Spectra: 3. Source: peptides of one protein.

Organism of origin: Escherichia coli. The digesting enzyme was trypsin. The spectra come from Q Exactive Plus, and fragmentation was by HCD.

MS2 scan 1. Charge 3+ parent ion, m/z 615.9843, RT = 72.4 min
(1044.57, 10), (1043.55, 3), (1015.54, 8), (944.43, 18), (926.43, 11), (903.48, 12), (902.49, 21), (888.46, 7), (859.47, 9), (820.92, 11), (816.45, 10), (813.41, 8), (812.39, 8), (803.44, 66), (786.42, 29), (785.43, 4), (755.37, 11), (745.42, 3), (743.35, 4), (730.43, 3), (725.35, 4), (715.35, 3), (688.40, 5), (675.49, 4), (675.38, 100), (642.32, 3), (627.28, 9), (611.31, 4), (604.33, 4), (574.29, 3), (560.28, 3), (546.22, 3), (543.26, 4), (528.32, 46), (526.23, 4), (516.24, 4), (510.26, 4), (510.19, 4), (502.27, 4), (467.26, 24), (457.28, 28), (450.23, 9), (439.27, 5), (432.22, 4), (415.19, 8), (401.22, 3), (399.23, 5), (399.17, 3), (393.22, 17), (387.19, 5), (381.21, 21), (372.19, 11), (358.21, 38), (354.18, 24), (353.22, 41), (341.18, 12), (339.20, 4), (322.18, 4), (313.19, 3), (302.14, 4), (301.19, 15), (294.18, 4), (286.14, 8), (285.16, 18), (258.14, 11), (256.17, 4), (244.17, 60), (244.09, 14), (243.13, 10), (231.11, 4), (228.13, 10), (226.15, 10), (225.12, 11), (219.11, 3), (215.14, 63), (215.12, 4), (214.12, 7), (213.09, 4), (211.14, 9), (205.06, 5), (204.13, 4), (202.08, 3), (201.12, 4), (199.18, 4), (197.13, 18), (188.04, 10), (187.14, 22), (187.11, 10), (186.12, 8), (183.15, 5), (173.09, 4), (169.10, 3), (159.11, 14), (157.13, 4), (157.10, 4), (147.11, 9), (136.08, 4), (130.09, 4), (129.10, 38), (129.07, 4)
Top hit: EIGVETGGSNVQFAVNPK (confident)
Peak identities:
675.38: y6+
803.44: y7+
215.14: a2+
244.17: y2+
528.32: y5+
129.10: y1-H2O+
358.21: y3+
786.42: y7-NH3+
457.28: y4+
381.21: b4-H2O+
944.43: b10+
285.16: int. AVN
341.18: y3-NH3+
225.12: b2-H2O+
926.43: b10-H2O+
243.13: b2+
226.15: y2-H2O+
228.13: int. VQ
147.11: y1+
186.12: int. NV-CO
286.14: int. GVE
214.12: int. NV
439.27: y4-H2O+
399.23: b4+
611.31: b6-H2O+
725.35: b8-H2O+
130.09: y1-NH3+
157.10: int. GV
432.22: int. FAVN
743.35: b8+
202.08: int. SN
219.11: int. FA

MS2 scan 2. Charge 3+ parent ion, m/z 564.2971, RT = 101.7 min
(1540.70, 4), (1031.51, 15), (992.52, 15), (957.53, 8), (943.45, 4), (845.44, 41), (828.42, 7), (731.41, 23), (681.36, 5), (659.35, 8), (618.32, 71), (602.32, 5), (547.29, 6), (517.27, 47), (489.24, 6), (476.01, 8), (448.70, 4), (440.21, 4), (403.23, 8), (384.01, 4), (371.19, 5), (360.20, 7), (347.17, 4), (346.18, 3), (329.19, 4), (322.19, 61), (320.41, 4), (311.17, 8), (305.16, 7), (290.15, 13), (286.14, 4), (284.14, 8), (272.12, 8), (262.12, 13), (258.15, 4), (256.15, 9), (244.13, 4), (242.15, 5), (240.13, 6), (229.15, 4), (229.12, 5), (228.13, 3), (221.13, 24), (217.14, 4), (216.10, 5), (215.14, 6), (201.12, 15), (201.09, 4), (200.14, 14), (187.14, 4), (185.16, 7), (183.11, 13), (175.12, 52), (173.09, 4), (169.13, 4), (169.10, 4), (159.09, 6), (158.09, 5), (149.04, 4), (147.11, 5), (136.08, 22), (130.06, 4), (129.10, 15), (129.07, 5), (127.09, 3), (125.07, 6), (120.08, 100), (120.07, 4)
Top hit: AGLSVDGVFNLTNIDR (confident)
Peak identities:
120.08: imm F
618.32: y5+
175.12: y1+
517.27: y4+
845.44: y7+
731.41: y6+
201.12: int. LS
992.52: y8+
200.14: int. NL-CO
262.12: int. FN
290.15: y2+
183.11: int. LS-H2O
272.12: int. VDG
403.23: y3+
311.17: b4-H2O+
828.42: b9-H2O+
215.14: int. LT
240.13: int. GLS-H2O
242.15: b3+
681.36: b8-H2O+
129.07: b2+
216.10: int. TN
229.12: int. ID
371.19: int. VDGV
158.09: y1-NH3+
329.19: b4+
187.14: int. LT-CO
258.15: int. GLS
943.45: b10-NH3+
228.13: int. NL

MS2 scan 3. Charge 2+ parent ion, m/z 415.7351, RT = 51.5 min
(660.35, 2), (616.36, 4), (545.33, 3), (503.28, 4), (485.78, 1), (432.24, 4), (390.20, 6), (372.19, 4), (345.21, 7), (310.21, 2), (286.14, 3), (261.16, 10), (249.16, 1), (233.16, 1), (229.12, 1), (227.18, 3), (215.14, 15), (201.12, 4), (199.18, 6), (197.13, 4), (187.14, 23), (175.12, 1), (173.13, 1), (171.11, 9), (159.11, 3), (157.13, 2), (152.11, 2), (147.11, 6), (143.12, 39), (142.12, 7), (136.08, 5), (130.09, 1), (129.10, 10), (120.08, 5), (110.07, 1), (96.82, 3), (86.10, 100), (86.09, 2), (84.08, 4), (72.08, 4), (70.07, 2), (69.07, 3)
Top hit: GLDLSPTK (confident)
Peak identities:
86.10: imm L/I
143.12: a2+
129.10: y1-H2O+
171.11: b2+
345.21: y3+
147.11: y1+
432.24: y4+
84.08: imm K-NH3
201.12: int. LS
286.14: b3+
545.33: y5+
70.07: imm P
660.35: y6+
130.09: y1-NH3+
173.13: int. LS-CO
229.12: int. LD

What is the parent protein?
Carbamoyl phosphate synthase large chain (carB, P63737).

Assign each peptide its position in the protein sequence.
GLDLSPTK (195-202), EIGVETGGSNVQFAVNPK (274-291), AGLSVDGVFNLTNIDR (445-460).

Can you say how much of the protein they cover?
42 of 1073 residues, which is 4%.